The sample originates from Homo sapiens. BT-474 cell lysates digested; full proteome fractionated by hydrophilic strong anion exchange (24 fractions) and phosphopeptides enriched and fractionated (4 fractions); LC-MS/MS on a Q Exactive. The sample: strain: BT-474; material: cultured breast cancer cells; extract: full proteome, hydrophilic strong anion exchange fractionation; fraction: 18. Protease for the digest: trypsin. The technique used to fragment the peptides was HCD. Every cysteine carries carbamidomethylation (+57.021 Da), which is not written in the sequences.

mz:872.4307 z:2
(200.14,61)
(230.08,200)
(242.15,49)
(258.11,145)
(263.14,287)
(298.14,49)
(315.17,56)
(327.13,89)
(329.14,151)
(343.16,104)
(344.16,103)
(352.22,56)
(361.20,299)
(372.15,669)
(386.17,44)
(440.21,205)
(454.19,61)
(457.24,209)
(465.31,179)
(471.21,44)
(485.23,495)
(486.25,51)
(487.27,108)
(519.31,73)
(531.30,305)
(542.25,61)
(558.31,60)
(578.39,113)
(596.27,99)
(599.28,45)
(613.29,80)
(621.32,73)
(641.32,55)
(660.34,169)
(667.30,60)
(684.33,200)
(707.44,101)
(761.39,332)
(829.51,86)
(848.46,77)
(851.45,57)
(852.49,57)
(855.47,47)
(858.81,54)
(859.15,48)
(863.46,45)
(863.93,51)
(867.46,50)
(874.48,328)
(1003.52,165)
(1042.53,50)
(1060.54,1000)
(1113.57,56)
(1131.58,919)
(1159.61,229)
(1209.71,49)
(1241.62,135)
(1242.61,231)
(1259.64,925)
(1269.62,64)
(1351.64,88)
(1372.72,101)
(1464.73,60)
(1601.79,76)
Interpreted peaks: 361.20 y(2) +WR | 531.30 y(4) +GI | 660.34 y(5) +E | 761.39 y(6) +T | 874.48 y(7) +L | 1003.52 y(8) +E | 1060.54 y(9) +G | 1131.58 y(10) +A | 1259.64 y(11) +Q | 1372.72 y(12) +I | 1601.79 y(14) +DN | 258.11 b(2) +[Carbamyl]-VD | 372.15 b(3) +N | 485.23 b(4) +I | 613.29 b(5) +Q | 684.33 b(6) +A | 1042.53 y(9)-H2O | 1113.57 y(10)-H2O | 1241.62 y(11)-H2O | 1242.61 y(11)-NH3 | 621.32 y(11)-H2O(2+) | 596.27 b(5)-NH3 | 667.30 b(6)-NH3 | 344.16 a(3) | 457.24 a(4) | 863.93 parent-NH3(2+) | 230.08 internal-DN | 242.15 internal-IQ | 343.16 internal-DNI | 386.17 internal-QAGE | 471.21 internal-DNIQ
Putative peptide: [Carbamyl]-VDNIQAGELTEGIWR
Match probability: 99%
Modified residues: carbamylation on the N-terminus | Calculated monoisotopic mass: 1742.8588 Da | Cleavages seen: 12 of 14 | Protein match: FACT complex subunit SSRP1 (SSRP1, Q08945) | Organism: Homo sapiens | Precursor neutral mass: 1742.847 Da